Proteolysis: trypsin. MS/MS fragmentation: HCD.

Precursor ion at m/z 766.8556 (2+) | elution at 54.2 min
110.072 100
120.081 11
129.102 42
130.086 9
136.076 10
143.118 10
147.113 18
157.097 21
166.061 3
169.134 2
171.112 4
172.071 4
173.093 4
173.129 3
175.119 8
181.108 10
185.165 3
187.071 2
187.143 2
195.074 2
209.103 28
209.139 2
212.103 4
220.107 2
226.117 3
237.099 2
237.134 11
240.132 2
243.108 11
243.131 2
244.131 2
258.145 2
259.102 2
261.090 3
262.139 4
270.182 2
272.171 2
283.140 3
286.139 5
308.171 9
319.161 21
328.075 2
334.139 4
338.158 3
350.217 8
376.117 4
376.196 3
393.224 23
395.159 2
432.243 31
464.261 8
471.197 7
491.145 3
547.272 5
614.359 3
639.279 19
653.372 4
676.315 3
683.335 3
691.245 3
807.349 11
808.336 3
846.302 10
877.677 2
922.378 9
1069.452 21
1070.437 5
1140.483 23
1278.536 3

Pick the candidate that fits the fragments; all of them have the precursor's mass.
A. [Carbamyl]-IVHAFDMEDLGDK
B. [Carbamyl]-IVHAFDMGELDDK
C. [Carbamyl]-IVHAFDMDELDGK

A, sequence [Carbamyl]-IVHAFDMEDLGDK. Per candidate, the matched b and y ions number 14 for A, 11 for B and 12 for C.

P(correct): 99%
Peaks accounted for: 110.07 -> imm. H, 120.08 -> imm. F, 129.10 -> a1, 130.09 -> y1-NH3, 143.12 -> LG-CO internal, 147.11 -> y1, 157.10 -> b1, 171.11 -> LG internal, 181.11 -> HA-CO internal, 209.10 -> HA internal, 209.14 -> VH-CO internal, 237.13 -> VH internal, 244.13 -> y2-H2O, 261.09 -> ME internal, 262.14 -> y2, 286.14 -> DLG internal, 308.17 -> VHA internal, 319.16 -> y3, 334.14 -> AFD internal, 376.12 -> DME internal, 393.22 -> b3, 432.24 -> y4, 464.26 -> b4, 471.20 -> HAFD internal, 491.15 -> DMED internal, 547.27 -> y5, 639.28 -> y11 2+, 676.32 -> y6, 807.35 -> y7, 922.38 -> y8, 1069.45 -> y9, 1140.48 -> y10